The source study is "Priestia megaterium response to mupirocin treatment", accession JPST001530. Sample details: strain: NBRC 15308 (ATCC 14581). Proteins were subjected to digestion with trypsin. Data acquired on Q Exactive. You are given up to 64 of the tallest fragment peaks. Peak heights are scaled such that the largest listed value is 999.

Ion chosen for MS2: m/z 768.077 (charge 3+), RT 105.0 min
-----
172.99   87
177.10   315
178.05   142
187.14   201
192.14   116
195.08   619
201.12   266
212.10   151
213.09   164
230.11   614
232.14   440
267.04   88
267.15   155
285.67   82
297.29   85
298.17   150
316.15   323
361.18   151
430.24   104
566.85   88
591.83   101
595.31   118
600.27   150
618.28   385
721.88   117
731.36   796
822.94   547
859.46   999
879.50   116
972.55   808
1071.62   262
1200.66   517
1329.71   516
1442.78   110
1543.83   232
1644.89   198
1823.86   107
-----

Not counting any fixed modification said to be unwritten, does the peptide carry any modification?
No modification to report.

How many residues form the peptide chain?
20 residues in total.

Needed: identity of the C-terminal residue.
Arginine (R)

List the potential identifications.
{"TQSDLITTLEEVLKIQEEGR": "very strong"}

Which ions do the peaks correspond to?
{"212.10": "b2-H2O", "213.09": "b2-NH3", "230.11": "b2", "232.14": "y2", "316.15": "internal SDL", "361.18": "y3", "430.24": "y7^2+", "591.83": "y10-H2O^2+", "600.27": "y5-H2O", "618.28": "y5", "731.36": "y6", "822.94": "y14^2+", "859.46": "y7", "972.55": "y8", "1071.62": "y9", "1200.66": "y10", "1329.71": "y11", "1442.78": "y12", "1543.83": "y13", "1644.89": "y14"}

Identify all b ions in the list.
b2.

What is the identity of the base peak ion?
The peak at m/z 859.46 is the ion y7, which here means the last 7 residues (KIQEEGR), charge 1+.

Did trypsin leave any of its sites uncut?
It contains 1, located after K14.

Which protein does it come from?
Toxic anion resistance family protein (BG04_4328, A0A0B6ANE9), residues 336 to 355.